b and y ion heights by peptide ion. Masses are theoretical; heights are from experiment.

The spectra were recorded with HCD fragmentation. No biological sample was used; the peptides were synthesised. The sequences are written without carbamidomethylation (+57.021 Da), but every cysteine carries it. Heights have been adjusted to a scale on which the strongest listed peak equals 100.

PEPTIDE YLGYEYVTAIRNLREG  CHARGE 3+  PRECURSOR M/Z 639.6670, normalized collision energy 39
```
277.155 11 b2+
334.176 8 b3+
361.183 2 y3+
464.770 4 y8++
474.267 4 y4+
515.294 4 y9++
564.828 7 y10++
588.310 5 y5+
646.359 28 y11++
710.881 20 y12++
792.412 11 y13++
820.923 100 y14++
857.495 1 y7+
877.465 17 y15++
928.532 1 y8+
1029.580 4 y9+
1291.712 1 y11+
```

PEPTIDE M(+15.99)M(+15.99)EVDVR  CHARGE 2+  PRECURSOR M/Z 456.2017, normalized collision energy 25
```
175.119 12 y1+
274.187 53 y2+
295.078 35 b2+
382.684 13 y6++
389.214 35 y3+
424.121 11 b3+
488.283 83 y4+
523.189 8 b4+
617.325 100 y5+
638.216 22 b5+
764.361 18 y6+
```

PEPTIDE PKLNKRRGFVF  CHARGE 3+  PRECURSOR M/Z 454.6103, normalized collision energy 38
```
166.086 11 y1+
226.155 4 b2+
265.155 3 y2+
339.239 1 b3+
455.275 5 y7++
512.296 7 y8++
549.338 2 b9++
568.838 65 y9++
632.885 100 y10++
```

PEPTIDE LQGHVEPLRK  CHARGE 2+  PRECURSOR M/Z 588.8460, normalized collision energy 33
```
147.113 4 y1+
242.150 34 b2+
299.171 10 b3+
303.214 6 y2+
436.230 32 b4+
439.764 56 y7++
468.275 100 y8++
513.351 80 y4+
515.793 16 b9++
532.304 35 y9++
535.299 22 b5+
642.393 80 y5+
664.341 25 b6+
741.462 92 y6+
874.478 1 b8+
878.521 19 y7+
935.542 100 y8+
1063.601 3 y9+
```

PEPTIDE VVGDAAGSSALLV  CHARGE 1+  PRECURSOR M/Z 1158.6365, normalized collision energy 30
```
199.144 14 b2+
371.193 44 b4+
442.230 32 b5+
513.267 66 b6+
570.288 44 b7+
657.320 39 b8+
744.352 30 b9+
815.389 100 b10+
928.473 82 b11+
```

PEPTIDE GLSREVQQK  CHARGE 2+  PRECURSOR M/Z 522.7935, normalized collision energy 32
```
147.113 28 y1+
171.113 7 b2+
258.145 29 b3+
275.171 13 y2+
385.711 10 b7++
403.230 4 y3+
414.246 7 b4+
437.741 3 y7++
502.298 6 y4+
543.289 13 b5+
642.357 43 b6+
770.416 100 b7+
874.474 13 y7+
898.474 38 b8+
```